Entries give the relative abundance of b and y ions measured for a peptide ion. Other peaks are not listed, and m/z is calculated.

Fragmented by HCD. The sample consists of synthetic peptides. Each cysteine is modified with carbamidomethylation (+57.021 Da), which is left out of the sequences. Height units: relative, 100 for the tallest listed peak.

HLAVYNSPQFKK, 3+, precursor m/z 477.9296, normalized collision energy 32
[147.11 39] "y1" / [251.15 46] "b2" / [275.21 8] "y2" / [292.66 2] "b5++" / [322.19 28] "b3" / [324.20 30] "y5++" / [349.68 4] "b6++" / [367.71 16] "y6++" / [393.20 6] "b7++" / [421.26 100] "b4"
[424.73 2] "y7++" / [441.73 2] "b8++" / [506.27 8] "y8++" / [550.33 11] "y4" / [555.80 4] "y9++" / [584.32 48] "b5" / [591.32 6] "y10++" / [647.39 66] "y5" / [647.86 3] "y11++" / [698.36 25] "b6"
[734.42 20] "y6" / [785.39 7] "b7" / [848.46 14] "y7" / [1011.53 4] "y8"

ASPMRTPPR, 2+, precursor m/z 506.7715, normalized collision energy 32
[159.08 54] "b2" / [175.12 94] "y1" / [272.17 11] "y2" / [322.66 8] "b6++" / [369.22 85] "y3" / [427.74 100] "y7++" / [470.27 56] "y4" / [471.25 22] "y8++" / [543.27 28] "b5" / [644.32 40] "b6"
[838.42 65] "b8" / [854.47 11] "y7"

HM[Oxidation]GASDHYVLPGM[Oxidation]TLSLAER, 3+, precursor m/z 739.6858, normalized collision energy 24
[175.12 4] "y1" / [285.10 6] "b2" / [376.64 11] "b7++" / [458.17 48] "b8++" / [507.71 100] "b9++" / [545.78 60] "y10++" / [564.25 98] "b10++" / [575.31 3] "y5" / [602.32 19] "y11++" / [612.78 3] "b11++"
[688.40 4] "y6" / [752.28 7] "b7" / [789.45 5] "y7" / [966.98 5] "y18++" / [993.50 12] "y9" / [1014.41 8] "b9" / [1040.50 7] "y19++" / [1090.56 83] "y10" / [1127.49 23] "b10" / [1203.64 11] "y11"
[1302.71 6] "y12"

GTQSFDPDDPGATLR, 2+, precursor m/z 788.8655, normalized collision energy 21
[175.12 4] "y1" / [287.14 9] "b3" / [288.20 3] "y2" / [374.17 17] "b4" / [389.25 8] "y3" / [460.29 1] "y4" / [471.24 2] "y9++" / [517.31 1] "y5" / [521.24 15] "b5" / [528.75 1] "y10++"
[614.36 46] "y6" / [636.26 44] "b6" / [645.80 2] "y12++" / [709.83 21] "y13++" / [729.39 7] "y7" / [733.32 1] "b7" / [760.35 1] "y14++" / [844.42 3] "y8" / [848.34 2] "b8" / [941.47 100] "y9"
[963.37 15] "b9" / [1056.50 64] "y10" / [1060.42 1] "b10" / [1117.44 1] "b11" / [1188.48 3] "b12" / [1203.56 19] "y11" / [1289.53 1] "b13" / [1290.60 22] "y12" / [1402.61 2] "b14" / [1418.65 1] "y13"

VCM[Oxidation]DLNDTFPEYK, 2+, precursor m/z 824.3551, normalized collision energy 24
[147.11 7] "y1" / [260.11 39] "b2" / [310.18 19] "y2" / [407.14 5] "b3" / [439.22 4] "y3" / [522.17 13] "b4" / [536.27 100] "y4" / [635.25 10] "b5" / [683.34 15] "y5" / [694.81 8] "y11++"
[749.30 4] "b6" / [774.82 44] "y12++" / [784.39 11] "y6" / [864.32 4] "b7" / [899.41 13] "y7" / [965.37 3] "b8" / [1013.46 26] "y8" / [1112.44 9] "b9" / [1126.54 8] "y9" / [1209.49 1] "b10"
[1241.57 18] "y10" / [1338.53 2] "b11" / [1388.60 26] "y11" / [1501.60 1] "b12" / [1548.63 1] "y12"

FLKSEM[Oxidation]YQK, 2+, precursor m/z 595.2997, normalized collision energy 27
[147.11 15] "y1" / [261.16 22] "b2" / [275.17 4] "y2" / [376.69 1] "b6++" / [389.25 5] "b3" / [438.23 5] "y3" / [458.22 1] "b7++" / [465.22 100] "y7++" / [476.29 5] "b4" / [521.77 34] "y8++"
[585.27 8] "y4" / [605.33 4] "b5" / [714.31 8] "y5" / [752.36 4] "b6" / [801.34 63] "y6" / [915.43 5] "b7" / [929.44 54] "y7" / [1042.52 3] "y8" / [1043.49 8] "b8"

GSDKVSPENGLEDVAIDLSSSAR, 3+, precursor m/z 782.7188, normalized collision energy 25
[175.12 5] "y1" / [246.16 5] "y2" / [333.19 7] "y3" / [388.18 5] "b4" / [420.22 28] "y4" / [424.73 4] "y8++" / [460.25 3] "y9++" / [486.23 11] "b10++" / [487.25 12] "b5" / [507.25 40] "y5"
[542.77 9] "b11++" / [574.28 29] "b6" / [607.29 9] "b12++" / [620.34 32] "y6" / [631.81 3] "y12++" / [664.80 23] "b13++" / [671.34 2] "b7" / [714.34 38] "b14++" / [735.36 87] "y7" / [749.85 43] "b15++"
[773.89 6] "y15++" / [800.38 7] "b8" / [806.40 15] "b16++" / [848.45 81] "y8" / [863.91 15] "b17++" / [886.94 8] "y17++" / [914.42 7] "b9" / [919.48 100] "y9" / [930.45 3] "y18++" / [963.97 5] "b19++"
[971.44 13] "b10" / [1018.55 9] "y10" / [1084.53 11] "b11" / [1133.58 21] "y11" / [1213.57 4] "b12" / [1262.62 14] "y12" / [1328.60 11] "b13" / [1427.66 7] "b14" / [1498.70 5] "b15"

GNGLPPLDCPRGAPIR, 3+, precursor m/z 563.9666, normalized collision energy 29
[172.07 3] "b2" / [175.12 3] "y1" / [229.09 12] "b3" / [342.18 3] "b4" / [463.75 5] "y8++" / [521.27 1] "y9++" / [577.81 1] "y10++" / [589.29 1] "b11++" / [626.33 13] "y11++" / [674.86 100] "y12++"
[731.40 2] "y13++" / [759.91 3] "y14++" / [926.50 1] "y8"

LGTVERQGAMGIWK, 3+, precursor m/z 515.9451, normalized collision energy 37
[147.11 100] "y1" / [171.11 35] "b2" / [333.19 84] "y2" / [421.23 4] "b8++" / [503.30 14] "y4" / [523.78 6] "y9++" / [588.30 17] "y10++" / [634.34 12] "y5" / [637.84 15] "y11++" / [656.37 6] "b6"
[688.36 18] "y12++" / [705.38 8] "y6" / [716.87 29] "y13++" / [762.40 4] "y7" / [912.49 4] "b9" / [1043.53 11] "b10" / [1046.56 5] "y9" / [1100.55 39] "b11" / [1175.60 4] "y10"

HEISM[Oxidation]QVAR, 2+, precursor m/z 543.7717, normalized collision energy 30
[175.12 14] "y1" / [246.16 7] "y2" / [267.11 100] "b2" / [345.22 2] "y3" / [380.19 19] "b3" / [467.22 2] "b4" / [473.28 4] "y4" / [620.32 4] "y5" / [707.35 32] "y6" / [742.32 2] "b6"
[820.43 79] "y7" / [841.39 4] "b7" / [912.42 1] "b8" / [949.48 46] "y8"

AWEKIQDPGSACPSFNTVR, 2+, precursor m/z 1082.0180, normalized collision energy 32
[175.12 4] "y1" / [258.12 19] "b2" / [274.19 2] "y2" / [375.24 2] "y3" / [387.17 12] "b3" / [515.26 5] "b4" / [628.35 17] "b5" / [756.40 5] "b6" / [820.43 13] "y7" / [871.43 10] "b7"
[888.94 5] "y16++" / [953.46 3] "y17++" / [980.46 5] "y8" / [1195.55 4] "y11" / [1292.61 100] "y12" / [1407.63 10] "y13" / [1535.69 15] "y14" / [1648.77 7] "y15"

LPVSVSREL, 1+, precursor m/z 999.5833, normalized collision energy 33
[211.14 15] "b2" / [310.21 8] "b3" / [397.24 14] "b4" / [417.25 5] "y3" / [504.28 8] "y4" / [583.34 6] "b6" / [603.35 4] "y5" / [690.38 6] "y6" / [739.45 26] "b7" / [868.49 27] "b8"
[886.50 100] "y8"